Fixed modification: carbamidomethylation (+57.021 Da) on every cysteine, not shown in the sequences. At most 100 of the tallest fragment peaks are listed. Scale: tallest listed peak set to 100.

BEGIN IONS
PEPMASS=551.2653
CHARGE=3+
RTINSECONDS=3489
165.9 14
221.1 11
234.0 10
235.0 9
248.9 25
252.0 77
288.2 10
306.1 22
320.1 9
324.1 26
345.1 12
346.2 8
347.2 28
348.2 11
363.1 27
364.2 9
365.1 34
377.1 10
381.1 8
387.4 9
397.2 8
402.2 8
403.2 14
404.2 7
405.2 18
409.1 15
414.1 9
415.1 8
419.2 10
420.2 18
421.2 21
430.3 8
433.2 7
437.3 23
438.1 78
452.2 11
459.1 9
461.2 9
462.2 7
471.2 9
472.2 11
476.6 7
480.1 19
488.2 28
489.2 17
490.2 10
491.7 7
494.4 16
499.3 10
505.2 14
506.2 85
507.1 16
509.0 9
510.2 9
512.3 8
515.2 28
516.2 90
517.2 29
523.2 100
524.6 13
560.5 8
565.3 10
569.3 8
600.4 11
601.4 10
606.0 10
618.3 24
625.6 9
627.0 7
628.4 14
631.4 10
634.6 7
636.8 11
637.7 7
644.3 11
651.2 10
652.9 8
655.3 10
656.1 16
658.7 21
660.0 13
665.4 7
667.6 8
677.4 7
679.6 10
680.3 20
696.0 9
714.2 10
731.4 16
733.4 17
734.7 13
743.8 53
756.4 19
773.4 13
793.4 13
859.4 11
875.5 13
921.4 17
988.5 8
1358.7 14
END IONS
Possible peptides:
1. DADTNTLQLDAEAKF | near certain, 99%
Modifications: none
Molecular formula: C70H110N18O28
Theoretical neutral mass: 1650.7737 Da
Bond coverage: 11 of 14
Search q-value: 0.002
Precursor neutral mass: 1650.774 Da
Stretches of unproven order: D1-A2, D3-T4, N5-T6
Peak annotations:
y(1) 165.9
y(3)-H2O 347.2
y(3) 365.1
y(7)^2 397.2
b(4) 403.2
b(8)^2 430.3
y(8)^2 461.2
y(4) 494.4
y(5) 565.3
b(6) 618.3
y(11)^2 625.6
b(12)^2 644.3
y(6) 680.3
b(7) 731.4
y(13)^2 733.4
b(14)^2 743.8
y(7) 793.4
b(8) 859.4
y(8) 921.4
b(13) 1358.7

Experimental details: Digested with trypsin. Fragment tolerance: 0.5 m/z.